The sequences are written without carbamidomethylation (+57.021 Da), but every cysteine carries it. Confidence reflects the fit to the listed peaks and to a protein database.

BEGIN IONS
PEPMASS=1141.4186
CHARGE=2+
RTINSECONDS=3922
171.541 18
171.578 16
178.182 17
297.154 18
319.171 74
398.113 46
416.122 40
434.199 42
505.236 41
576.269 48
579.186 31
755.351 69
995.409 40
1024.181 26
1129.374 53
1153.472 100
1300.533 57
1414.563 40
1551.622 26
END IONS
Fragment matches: 319.171 y3 +GSR, 434.199 y4 +D, 505.236 y5 +A, 576.269 y6 +A, 995.409 y9 +CQM, 1153.472 y11 +GT, 1300.533 y12 +F, 1414.563 y13 +N, 416.122 b4, 579.186 b5 +Y, 1129.374 b9, 398.113 b4-H2O
Plausible peptides:
  [-17.0265]-QCSGYCENFGTCQMAADGSR, confident, 99%
PTMs: cyclisation to pyroglutamate on the N-terminus
Chemical formula: C89H132N28O35S4
Calculated mass: 2280.8293 Da
Precursor error: -2.9 ppm
Matched intensity: 76%
Bond coverage: 10 of 19
Protein: Prolow-density lipoprotein receptor-related protein 1 (LRP1, Q07954)
Residues: 4307-4326
Observed mass: 2280.823 Da

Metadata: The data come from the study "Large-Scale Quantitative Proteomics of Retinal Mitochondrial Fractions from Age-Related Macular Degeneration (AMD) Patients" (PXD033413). The sample was prepared from Homo sapiens. Sample conditions: material: retinal pigment epithelium, organelle-enriched fraction; clinical group: no AMD (Minnesota Grading System stage 1). Enzyme used for proteolysis: trypsin. Acquisition was done on Orbitrap Fusion Lumos.